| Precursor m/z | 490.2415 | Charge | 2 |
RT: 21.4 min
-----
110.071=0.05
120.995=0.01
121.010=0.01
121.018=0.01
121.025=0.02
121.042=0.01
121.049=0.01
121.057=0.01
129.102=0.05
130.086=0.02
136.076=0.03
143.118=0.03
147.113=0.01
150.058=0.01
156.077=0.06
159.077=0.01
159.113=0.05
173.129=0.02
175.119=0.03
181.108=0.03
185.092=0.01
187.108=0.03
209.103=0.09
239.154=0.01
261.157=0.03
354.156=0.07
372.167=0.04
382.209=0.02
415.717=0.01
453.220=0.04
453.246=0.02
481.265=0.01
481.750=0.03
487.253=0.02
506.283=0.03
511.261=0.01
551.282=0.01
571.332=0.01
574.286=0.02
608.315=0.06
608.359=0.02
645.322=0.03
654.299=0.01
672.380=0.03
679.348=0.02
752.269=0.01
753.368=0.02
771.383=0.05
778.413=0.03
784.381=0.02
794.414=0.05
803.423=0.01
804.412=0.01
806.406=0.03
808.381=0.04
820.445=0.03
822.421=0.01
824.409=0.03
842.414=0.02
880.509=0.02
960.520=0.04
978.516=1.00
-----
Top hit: HAYPGAGVAH (confidence 0.99)
Calculated monoisotopic mass: 978.4672 Da
Mass error: +1.3 ppm
Bond coverage: 7 of 9
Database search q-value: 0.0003
Protein's organism: Homo sapiens
Measured neutral mass: 978.468 Da
Stretches of unproven order: G5-G7
Peak identities: immonium H = 110.071, immonium Y = 136.076, y1 = 156.077, a2 = 181.108, b2 = 209.103, b3-H2O = 354.156, b3 = 372.167, int. PGAGV = 382.209, int. PGAGVA = 453.246, y6 = 511.261, y7 = 608.315, b7 = 654.299, b8 = 753.368, y8 = 771.383, b9 = 824.409, y9 = 842.414

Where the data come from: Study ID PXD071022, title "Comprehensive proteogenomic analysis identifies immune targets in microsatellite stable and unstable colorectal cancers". Organism: Homo sapiens. Sample conditions: material: primary tumor tissue (colon); clinical group: colorectal adenocarcinoma; extract: HLA class I peptides (W6/32 immunoprecipitation). Sample preparation did not include digestion with a protease. Measured on Orbitrap Ascend.